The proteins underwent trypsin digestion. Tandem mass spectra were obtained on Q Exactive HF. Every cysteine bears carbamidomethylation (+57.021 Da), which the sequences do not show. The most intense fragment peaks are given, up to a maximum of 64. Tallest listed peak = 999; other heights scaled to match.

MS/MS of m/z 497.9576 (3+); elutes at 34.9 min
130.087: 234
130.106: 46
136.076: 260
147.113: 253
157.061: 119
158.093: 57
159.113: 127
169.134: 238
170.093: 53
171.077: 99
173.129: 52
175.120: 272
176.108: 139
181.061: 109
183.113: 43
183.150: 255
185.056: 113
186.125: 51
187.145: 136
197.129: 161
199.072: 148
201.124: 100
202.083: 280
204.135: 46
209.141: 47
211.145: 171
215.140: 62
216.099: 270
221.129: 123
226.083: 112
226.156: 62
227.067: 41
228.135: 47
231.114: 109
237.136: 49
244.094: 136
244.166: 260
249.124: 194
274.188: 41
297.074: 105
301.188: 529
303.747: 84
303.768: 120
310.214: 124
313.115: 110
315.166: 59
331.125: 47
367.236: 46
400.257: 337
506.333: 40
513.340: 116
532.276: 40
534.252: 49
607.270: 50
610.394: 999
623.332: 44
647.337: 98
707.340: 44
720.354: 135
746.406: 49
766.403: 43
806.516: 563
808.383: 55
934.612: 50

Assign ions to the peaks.
130.087 y1-NH3
147.113 y1
169.134 internal-PV-CO
183.150 internal-PI-CO
197.129 internal-PV
202.083 internal-SN
211.145 internal-PI
216.099 a2
226.083 b2-H2O
226.156 y2-H2O
227.067 b2-NH3
228.135 internal-NL
244.094 b2
244.166 y2
301.188 y3
310.214 internal-VPI
313.115 b3-H2O
315.166 internal-SNL
331.125 b3
367.236 internal-PIVG
400.257 y4
506.333 internal-PVPIV
513.340 y5
610.394 y6
806.516 y8
934.612 y9

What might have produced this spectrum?
NESNLKPVPIVGPK (0.99)